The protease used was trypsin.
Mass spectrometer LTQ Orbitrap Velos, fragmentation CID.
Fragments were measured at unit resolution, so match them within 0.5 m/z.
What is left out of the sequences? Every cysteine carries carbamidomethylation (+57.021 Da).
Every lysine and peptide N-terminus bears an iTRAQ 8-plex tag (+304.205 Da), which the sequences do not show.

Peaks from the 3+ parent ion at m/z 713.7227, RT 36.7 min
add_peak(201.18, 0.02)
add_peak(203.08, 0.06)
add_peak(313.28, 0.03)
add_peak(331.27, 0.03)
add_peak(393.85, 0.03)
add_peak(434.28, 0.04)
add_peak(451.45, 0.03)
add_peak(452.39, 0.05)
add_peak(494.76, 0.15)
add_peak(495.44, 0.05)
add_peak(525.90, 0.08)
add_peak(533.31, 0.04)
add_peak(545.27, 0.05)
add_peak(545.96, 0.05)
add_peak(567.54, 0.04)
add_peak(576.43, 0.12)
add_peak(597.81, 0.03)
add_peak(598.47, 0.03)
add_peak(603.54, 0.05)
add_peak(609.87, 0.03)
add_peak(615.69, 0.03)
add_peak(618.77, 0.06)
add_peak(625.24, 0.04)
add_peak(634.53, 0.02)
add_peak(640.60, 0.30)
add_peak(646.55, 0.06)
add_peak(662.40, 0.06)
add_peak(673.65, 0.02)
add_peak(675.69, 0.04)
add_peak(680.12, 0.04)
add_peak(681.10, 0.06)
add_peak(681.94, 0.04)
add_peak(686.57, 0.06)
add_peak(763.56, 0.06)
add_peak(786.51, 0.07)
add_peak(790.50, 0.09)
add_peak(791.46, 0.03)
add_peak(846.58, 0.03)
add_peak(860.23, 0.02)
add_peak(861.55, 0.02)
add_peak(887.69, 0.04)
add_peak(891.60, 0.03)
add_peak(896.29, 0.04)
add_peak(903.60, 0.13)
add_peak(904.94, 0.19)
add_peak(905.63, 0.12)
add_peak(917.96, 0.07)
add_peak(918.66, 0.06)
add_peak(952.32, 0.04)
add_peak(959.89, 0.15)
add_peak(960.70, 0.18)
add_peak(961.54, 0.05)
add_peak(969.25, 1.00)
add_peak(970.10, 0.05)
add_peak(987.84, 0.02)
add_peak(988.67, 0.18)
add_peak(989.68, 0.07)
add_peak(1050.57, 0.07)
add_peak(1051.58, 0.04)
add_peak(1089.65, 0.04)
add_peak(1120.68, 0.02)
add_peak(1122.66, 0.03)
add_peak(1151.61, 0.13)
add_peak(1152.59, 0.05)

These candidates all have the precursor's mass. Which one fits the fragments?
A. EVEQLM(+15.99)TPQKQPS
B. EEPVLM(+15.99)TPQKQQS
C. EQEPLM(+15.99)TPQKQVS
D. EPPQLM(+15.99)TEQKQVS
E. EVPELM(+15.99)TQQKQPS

EVEQLM(+15.99)TPQKQPS (A). Looking at matched b and y ions, we get 19 for A, 3 for B, 4 for C, 2 for D and 10 for E.

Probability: 0.99
Identified fragments: y2 203.08, y3-H2O 313.28, y3 331.27, b1 434.28, y6(2+) 494.76, b6(2+) 525.90, b2 533.31, b7(2+) 576.43, b3 662.40, y4 763.56, b4 790.50, b4 M+1 791.46, y5 891.60, b5 903.60, b10(2+) 904.94, b11(2+) 969.25, y6 988.67, y6 M+1 989.68, b6 1050.57, b6 M+1 1051.58, y7 1089.65, b7 1151.61, b7 M+1 1152.59